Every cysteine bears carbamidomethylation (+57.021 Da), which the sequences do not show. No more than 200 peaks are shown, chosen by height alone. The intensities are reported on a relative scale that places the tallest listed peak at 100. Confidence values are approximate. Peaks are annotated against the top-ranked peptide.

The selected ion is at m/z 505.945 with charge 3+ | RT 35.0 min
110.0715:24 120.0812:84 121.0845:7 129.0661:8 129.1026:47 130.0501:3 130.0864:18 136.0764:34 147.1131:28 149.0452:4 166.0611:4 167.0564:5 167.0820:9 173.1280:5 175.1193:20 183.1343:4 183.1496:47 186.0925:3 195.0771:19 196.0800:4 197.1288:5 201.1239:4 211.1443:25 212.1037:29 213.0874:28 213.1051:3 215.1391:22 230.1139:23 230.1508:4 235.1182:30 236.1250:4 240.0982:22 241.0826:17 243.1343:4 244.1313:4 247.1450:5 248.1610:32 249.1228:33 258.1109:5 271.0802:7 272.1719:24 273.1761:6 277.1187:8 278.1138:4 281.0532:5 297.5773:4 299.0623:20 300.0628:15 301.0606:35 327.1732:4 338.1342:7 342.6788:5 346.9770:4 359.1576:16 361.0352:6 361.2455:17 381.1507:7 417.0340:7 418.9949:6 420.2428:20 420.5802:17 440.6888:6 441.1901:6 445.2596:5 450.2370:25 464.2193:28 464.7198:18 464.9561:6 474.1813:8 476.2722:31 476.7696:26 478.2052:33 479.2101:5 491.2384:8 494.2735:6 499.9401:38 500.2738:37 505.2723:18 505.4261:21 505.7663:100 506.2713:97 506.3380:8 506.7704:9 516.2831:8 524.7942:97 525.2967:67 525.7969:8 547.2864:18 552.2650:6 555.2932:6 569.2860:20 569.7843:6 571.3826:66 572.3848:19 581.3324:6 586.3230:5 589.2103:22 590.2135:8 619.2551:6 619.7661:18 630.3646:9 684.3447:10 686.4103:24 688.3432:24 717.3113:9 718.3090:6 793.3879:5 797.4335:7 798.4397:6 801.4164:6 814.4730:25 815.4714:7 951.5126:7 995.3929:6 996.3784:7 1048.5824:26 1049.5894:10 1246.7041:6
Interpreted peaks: 110.07 = immonium H | 129.10 = y1-H2O | 130.09 = y1-NH3 | 147.11 = y1 | 183.15 = PL-CO internal | 197.13 = LT-H2O internal | 211.14 = PL internal | 213.09 = DP internal | 215.14 = LT internal | 230.11 = a2 | 230.15 = y2-H2O | 235.12 = PH internal | 240.10 = b2-H2O | 241.08 = b2-NH3 | 248.16 = y2 | 258.11 = b2 | 338.13 = b3-NH3 | 342.68 = b6-H2O^2+ | 361.25 = y3 | 381.15 = HQD internal | 420.24 = y11^3+ | 420.58 = y11^3+ isotope | 445.26 = PLPH internal | 450.24 = b4-H2O | 464.22 = b8-H2O^2+ | 464.72 = b8-H2O^2+ isotope | 476.27 = y8^2+ | 476.77 = y8^2+ isotope | 478.21 = PHQD internal | 479.21 = PHQD internal isotope | 499.94 = parent-H2O^3+ | 500.27 = parent-H2O^3+ isotope | 516.28 = y9-NH3^2+ | 524.79 = y9^2+ | 525.30 = y9^2+ isotope | 525.80 = y9^2+ 2nd isotope | 547.29 = b5-H2O | 569.29 = b10-H2O^2+ | 569.78 = b10-H2O^2+ isotope | 571.38 = y5 | 572.38 = y5 isotope | 581.33 = y10^2+ | 684.34 = b6-H2O | 686.41 = y6 | 688.34 = PLPHQD internal | 814.47 = y7 | 815.47 = y7 isotope | 1048.58 = y9 | 1049.59 = y9 isotope
Hits:
1. QEPLPHQDPLLTK - 99%
Formula: C68H110N18O21; Theoretical neutral mass: 1514.8093 Da; Matched intensity: 55%; Backbone bonds with an ion: 10 of 12; Species: Homo sapiens; Residues the ladder does not order: Q1-E2, P9-L10

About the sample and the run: The origin of the sample is Homo sapiens. These are HCD spectra.